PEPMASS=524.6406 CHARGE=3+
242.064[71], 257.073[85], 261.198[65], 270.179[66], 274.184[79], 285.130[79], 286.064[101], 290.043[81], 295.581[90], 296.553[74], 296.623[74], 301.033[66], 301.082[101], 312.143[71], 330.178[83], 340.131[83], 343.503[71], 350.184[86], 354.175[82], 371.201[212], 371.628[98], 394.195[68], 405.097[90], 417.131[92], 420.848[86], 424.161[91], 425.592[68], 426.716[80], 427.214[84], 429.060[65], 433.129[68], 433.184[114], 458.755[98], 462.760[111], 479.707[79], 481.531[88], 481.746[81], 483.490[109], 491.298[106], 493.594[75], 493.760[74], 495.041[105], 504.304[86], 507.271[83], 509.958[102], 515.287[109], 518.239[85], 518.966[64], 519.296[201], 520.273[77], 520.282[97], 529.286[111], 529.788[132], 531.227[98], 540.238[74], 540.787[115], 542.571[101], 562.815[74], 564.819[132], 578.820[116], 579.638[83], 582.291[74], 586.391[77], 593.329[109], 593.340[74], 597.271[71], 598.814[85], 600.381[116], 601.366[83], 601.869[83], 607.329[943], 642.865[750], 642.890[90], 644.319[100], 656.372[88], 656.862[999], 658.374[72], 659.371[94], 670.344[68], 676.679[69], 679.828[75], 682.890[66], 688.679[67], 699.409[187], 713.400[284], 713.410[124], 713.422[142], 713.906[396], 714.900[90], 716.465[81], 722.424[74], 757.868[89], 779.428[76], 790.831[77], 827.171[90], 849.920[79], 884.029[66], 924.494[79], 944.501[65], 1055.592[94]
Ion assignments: 270.18: internal VAV | 354.18: b3-NH3 | 371.20: b3 | 493.76: b8 2+ | 518.97: precursor-NH3 3+ | 520.27: b9-H2O 2+ | 529.29: b9 2+ | 529.79: b9 2+ iso1 | 578.82: b10 2+ | 586.39: y6 | 598.81: b11-NH3 2+ | 601.37: y11 2+ | 601.87: y11 2+ iso1 | 607.33: b11 2+ | 656.86: b12 2+ | 713.40: b13 2+ | 713.91: b13 2+ iso1
Suggested sequence: VRDMRQTVAVGVIK [0.99]
Modified residues: none
Molecular formula: C67H122N22O19S
Intensity explained: 33%
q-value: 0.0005
Observed mass: 1570.900 Da

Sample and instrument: Sampled organism(s): Mus musculus. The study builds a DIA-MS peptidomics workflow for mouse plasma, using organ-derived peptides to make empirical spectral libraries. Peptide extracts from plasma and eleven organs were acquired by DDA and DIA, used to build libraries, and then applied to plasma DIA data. Conditions of this sample: material: kidney; extract: endogenous peptide extract. There was no protease digestion in this experiment. Measured on timsTOF HT.